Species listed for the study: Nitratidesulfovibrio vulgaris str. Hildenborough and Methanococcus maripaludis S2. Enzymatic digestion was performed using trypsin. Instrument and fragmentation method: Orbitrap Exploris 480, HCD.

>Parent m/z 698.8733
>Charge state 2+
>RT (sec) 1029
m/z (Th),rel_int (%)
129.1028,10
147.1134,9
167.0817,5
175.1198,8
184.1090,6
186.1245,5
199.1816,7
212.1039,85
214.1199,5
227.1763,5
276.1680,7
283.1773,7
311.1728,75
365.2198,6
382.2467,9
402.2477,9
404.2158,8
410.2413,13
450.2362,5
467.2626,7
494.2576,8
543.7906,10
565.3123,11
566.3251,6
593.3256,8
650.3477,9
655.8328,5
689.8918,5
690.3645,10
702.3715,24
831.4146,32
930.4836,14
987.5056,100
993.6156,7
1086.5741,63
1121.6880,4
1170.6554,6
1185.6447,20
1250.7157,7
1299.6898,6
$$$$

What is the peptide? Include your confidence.
  PNVVGVEHYGVAR 0.99

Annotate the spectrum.
mz,ion
175.1198,y1
184.1090,a2
186.1245,internal NV-CO
212.1039,b2
214.1199,internal NV
283.1773,a3
311.1728,b3
382.2467,a4
402.2477,y4
410.2413,b4
450.2362,b5-NH3
467.2626,b5
494.2576,y9^2
543.7906,y10^2
565.3123,y5
593.3256,y11^2
650.3477,y12^2
690.3645,p-NH3^2
702.3715,y6
831.4146,y7
930.4836,y8
987.5056,y9
1086.5741,y10
1185.6447,y11
1299.6898,y12